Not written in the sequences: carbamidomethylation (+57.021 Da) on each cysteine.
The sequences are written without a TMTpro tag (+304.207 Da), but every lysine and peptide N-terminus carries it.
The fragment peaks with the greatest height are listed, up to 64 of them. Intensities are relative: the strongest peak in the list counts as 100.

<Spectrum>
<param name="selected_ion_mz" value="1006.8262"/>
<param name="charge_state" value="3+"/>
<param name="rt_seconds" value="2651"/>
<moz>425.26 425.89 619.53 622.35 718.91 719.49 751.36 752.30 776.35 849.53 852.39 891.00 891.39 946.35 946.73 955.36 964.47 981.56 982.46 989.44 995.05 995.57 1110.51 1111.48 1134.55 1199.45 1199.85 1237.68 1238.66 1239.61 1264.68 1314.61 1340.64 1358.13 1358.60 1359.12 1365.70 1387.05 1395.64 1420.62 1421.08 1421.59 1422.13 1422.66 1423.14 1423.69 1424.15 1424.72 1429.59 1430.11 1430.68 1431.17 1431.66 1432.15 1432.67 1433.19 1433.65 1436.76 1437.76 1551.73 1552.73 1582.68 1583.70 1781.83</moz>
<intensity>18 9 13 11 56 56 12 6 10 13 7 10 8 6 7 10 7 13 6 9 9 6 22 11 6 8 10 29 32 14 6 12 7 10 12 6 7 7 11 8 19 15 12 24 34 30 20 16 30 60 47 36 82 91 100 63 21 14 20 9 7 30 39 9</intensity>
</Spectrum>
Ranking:
1) STEETEEQTQDAQGSEDLKER, probability 0.99
Mods: only the fixed ones | Molecular formula: C110[13C]14H202N30[15N]4O52 | Calculated mass: 3017.4558 Da | Bonds covered: 15 of 20 | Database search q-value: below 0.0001 | Source protein: Prokaryotic ubiquitin-like protein Pup (pup, A0A291Q4N8) | Position in protein: 16-36 | Species: Streptomyces formicae | Order not fixed by the main ion series: T2-E3, T9-Q10, G14-E16, L18-K19
Interpreted peaks:
- 425.26: y_4^2
- 619.53: y_8^2
- 622.35: b_3
- 718.91: y_10^2
- 751.36: b_4
- 752.30: b_4 isotope
- 776.35: y_11^2
- 849.53: y_4
- 852.39: b_5
- 891.00: y_13^2
- 955.36: y_14^2
- 964.47: y_5
- 981.56: b_6
- 982.46: b_6 isotope
- 1110.51: b_7
- 1111.48: b_7 isotope
- 1134.55: y_17^2
- 1199.45: y_18^2
- 1237.68: y_8
- 1238.66: b_8
- 1239.61: b_8 isotope
- 1314.61: y_20^2
- 1358.60: b_19^2
- 1365.70: y_9
- 1423.14: b_20^2
- 1436.76: y_10
- 1551.73: y_11
- 1552.73: y_11 isotope
- 1582.68: b_11
- 1781.83: b_13

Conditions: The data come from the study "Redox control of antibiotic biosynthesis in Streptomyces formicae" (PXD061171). Sample organism: Streptomyces formicae. Conditions of this sample: material: whole-cell biomass; medium: SFM agar; time: 5 days growth. The proteins underwent trypsin digestion. Fragmentation by CID; spectra measured on Orbitrap Eclipse. Fragments were measured at unit resolution, so match them within 0.5 m/z.